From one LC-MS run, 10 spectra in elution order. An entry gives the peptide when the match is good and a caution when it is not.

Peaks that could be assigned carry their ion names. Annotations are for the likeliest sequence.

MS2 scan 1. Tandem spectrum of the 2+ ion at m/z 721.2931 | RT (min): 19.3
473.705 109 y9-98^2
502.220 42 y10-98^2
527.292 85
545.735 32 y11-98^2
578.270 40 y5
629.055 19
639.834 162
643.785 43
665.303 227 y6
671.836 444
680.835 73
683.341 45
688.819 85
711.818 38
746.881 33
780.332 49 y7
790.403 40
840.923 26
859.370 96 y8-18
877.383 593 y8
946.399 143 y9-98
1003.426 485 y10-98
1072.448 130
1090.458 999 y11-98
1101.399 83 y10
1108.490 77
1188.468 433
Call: GPVSGS[Phospho]PDSMNASR (99%)

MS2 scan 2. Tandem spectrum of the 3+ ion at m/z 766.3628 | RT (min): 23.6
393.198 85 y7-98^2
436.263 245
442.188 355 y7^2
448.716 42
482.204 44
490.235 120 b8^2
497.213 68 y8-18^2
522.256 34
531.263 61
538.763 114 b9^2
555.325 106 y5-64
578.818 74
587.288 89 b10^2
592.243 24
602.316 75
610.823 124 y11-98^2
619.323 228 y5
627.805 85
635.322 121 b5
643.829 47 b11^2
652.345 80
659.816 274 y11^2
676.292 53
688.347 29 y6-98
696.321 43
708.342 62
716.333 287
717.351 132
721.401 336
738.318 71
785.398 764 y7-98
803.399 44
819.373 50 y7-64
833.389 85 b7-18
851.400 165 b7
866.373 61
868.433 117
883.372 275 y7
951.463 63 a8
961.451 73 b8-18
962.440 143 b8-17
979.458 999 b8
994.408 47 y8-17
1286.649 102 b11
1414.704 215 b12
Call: LQQQHSEQPPLQPS[Phospho]PVM[Oxidation]TR (99%)

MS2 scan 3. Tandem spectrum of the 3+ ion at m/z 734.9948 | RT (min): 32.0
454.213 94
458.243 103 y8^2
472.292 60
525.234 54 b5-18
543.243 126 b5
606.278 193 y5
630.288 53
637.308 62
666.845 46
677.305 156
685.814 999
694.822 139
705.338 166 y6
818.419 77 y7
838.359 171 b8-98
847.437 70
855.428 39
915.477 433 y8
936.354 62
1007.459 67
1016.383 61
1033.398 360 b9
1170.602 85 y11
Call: TPESQPDT[Phospho]PPGTPLVSQDEK (75%); else T[Phospho]PESQPDTPPGTPLVSQDEK (5%)

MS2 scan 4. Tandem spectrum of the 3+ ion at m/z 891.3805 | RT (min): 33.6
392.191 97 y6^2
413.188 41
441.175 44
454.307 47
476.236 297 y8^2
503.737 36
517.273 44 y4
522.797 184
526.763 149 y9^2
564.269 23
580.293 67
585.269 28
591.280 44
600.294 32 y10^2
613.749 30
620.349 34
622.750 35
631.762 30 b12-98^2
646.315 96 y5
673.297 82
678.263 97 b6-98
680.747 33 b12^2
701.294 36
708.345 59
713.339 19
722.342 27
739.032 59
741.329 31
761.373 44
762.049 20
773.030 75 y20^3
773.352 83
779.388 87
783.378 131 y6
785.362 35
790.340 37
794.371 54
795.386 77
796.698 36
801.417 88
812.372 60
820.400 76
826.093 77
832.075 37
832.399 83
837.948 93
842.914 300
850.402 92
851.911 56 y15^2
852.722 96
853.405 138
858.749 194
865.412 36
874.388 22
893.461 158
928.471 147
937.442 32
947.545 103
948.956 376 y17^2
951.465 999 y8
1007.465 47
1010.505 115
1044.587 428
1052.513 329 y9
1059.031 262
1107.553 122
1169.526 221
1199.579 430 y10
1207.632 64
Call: TSS[Phospho]PRS[Phospho]PPSSSEIFTPAHEENVR (40%); else TS[Phospho]SPRS[Phospho]PPSSSEIFTPAHEENVR (15%); else T[Phospho]SSPRS[Phospho]PPSSSEIFTPAHEENVR (15%); else T[Phospho]SS[Phospho]PRSPPSSSEIFTPAHEENVR (5%)

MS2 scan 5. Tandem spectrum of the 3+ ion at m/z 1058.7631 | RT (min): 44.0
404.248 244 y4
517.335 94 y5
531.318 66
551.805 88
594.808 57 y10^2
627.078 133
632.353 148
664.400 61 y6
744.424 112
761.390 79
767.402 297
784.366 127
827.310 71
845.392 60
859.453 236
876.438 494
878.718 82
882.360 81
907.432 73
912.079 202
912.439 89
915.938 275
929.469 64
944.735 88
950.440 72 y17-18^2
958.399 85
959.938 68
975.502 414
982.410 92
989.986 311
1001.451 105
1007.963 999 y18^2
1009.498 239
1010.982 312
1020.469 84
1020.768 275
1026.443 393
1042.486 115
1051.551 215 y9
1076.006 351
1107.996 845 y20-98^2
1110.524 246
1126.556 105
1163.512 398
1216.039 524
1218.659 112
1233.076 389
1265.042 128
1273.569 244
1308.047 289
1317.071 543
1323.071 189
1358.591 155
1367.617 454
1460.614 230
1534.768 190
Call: ADEESDSQMS[Phospho]PSHSSTDDHSNWFIIGSK (80%)

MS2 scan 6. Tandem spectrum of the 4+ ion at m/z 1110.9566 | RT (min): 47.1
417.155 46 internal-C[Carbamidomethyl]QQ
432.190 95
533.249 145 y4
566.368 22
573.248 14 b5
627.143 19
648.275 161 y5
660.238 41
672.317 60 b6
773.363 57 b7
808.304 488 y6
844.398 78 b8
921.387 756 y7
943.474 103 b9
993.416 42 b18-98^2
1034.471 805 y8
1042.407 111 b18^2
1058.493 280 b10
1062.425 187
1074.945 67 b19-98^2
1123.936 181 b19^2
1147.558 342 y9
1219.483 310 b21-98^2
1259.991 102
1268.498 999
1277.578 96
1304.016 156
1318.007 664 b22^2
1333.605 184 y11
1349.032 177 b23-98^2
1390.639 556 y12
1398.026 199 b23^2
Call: KGEEEVTAVDGYET[Phospho]DHQDYC[Carbamidomethyl]EVC[Carbamidomethyl]QQGGEIILC[Carbamidomethyl]DTC[Carbamidomethyl]PR (95%)

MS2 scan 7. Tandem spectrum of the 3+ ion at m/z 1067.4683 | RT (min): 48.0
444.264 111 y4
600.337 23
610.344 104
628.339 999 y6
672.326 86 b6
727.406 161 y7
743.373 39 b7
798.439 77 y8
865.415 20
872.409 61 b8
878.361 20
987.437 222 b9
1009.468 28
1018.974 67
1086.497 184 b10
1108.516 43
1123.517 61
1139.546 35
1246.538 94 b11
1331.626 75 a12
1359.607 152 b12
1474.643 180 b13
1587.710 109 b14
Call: GREETVAEDVC[Carbamidomethyl]IDLTC[Carbamidomethyl]DS[Phospho]GSQAVPSPATR (40%); else GREETVAEDVC[Carbamidomethyl]IDLTC[Carbamidomethyl]DSGS[Phospho]QAVPSPATR (35%); else GREETVAEDVC[Carbamidomethyl]IDLT[Phospho]C[Carbamidomethyl]DSGSQAVPSPATR (15%)

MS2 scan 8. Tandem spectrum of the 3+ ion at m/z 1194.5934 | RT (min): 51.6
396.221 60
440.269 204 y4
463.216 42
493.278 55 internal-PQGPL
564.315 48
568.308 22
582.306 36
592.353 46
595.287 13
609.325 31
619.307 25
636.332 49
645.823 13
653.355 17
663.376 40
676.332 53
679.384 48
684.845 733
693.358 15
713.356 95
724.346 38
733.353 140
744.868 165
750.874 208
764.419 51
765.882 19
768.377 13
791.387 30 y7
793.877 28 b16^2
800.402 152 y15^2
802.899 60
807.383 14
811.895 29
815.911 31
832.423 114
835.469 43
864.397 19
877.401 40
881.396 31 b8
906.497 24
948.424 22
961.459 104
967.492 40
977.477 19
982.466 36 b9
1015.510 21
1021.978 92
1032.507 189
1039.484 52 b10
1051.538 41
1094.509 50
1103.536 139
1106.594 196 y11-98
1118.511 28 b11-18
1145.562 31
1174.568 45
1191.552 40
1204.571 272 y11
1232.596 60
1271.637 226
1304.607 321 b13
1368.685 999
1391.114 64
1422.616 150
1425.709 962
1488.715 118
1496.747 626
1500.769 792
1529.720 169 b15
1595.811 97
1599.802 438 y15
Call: VSGEEELHTGPPAPQGPLSVPQGLPTQSLAS[Phospho]PPAR (85%)

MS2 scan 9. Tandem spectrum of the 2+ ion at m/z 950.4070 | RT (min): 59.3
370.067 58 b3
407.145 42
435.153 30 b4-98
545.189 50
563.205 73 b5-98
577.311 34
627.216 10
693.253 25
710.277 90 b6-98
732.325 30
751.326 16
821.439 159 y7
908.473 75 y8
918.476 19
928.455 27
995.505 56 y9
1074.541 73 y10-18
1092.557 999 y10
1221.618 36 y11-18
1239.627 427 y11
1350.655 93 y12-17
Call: SS[Phospho]DYQFPSSPFTDTLK (60%); else S[Phospho]SDYQFPSSPFTDTLK (40%)

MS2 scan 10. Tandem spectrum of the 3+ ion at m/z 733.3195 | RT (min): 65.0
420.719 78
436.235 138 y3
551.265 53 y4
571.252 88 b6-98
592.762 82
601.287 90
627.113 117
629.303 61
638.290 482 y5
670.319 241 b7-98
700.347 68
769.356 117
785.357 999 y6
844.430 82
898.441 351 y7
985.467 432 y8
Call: S[Phospho]PFEGAVTESQSLFSDNFR (85%)

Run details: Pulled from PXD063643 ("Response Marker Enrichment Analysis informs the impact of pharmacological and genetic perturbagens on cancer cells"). This sample is of Homo sapiens origin. Recorded for this sample: strain: P31/FUJ; material: acute myeloid leukaemia cell line cells; health: acute myeloid leukaemia; treatment: cytarabine; dose: 2 µM; time: 2 h; extract: phosphopeptide enrichment (TiO2). Proteins were digested with trypsin. Instrument | Q Exactive.